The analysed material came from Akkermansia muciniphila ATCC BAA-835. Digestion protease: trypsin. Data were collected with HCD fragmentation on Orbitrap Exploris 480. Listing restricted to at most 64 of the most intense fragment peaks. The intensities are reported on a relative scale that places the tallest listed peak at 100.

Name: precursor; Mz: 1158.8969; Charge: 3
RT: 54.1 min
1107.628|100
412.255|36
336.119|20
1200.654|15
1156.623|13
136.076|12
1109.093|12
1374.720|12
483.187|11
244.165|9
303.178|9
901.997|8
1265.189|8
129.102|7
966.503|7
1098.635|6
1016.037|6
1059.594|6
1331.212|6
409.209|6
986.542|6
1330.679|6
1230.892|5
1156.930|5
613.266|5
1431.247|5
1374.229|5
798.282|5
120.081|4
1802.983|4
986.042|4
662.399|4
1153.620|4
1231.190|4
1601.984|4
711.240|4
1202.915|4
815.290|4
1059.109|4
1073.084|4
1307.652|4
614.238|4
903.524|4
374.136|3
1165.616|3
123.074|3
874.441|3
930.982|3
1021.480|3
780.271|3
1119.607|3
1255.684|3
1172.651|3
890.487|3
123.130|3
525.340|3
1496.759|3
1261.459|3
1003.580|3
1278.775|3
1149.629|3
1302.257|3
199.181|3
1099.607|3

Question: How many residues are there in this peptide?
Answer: 31 residues in total.

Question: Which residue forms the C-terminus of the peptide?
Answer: Lysine, i.e. K.

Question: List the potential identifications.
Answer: DGYFMNSMEGEPPVDCTPLLFKIVEHIPAPK, probability 0.99

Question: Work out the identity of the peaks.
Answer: imm(F) 120.081, y1-H2O 129.102, imm(Y) 136.076, y2 244.165, b3 336.119, int PPVD 409.209, y4 412.255, b4 483.187, y5 525.340, int PPVDCT 613.266, b5 614.238, y6 662.399, b6-NH3 711.240, b7-NH3 798.282, b7 815.290, y16 2+ 903.524, y9 1003.580, y19 2+ 1059.109, y20-H2O 2+ 1098.635, y20 2+ 1107.628, y22 2+ 1200.654, b11 1261.459, y23 2+ 1265.189, y11 1278.775, y24 2+ 1330.679, y25 2+ 1374.229, y25 2+ 13C 1374.720, y26 2+ 1431.247, y27 2+ 1496.759, y14 1601.984

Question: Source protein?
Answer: Large ribosomal subunit assembly factor BipA (bipA, B2UQ24), residues 171 to 201.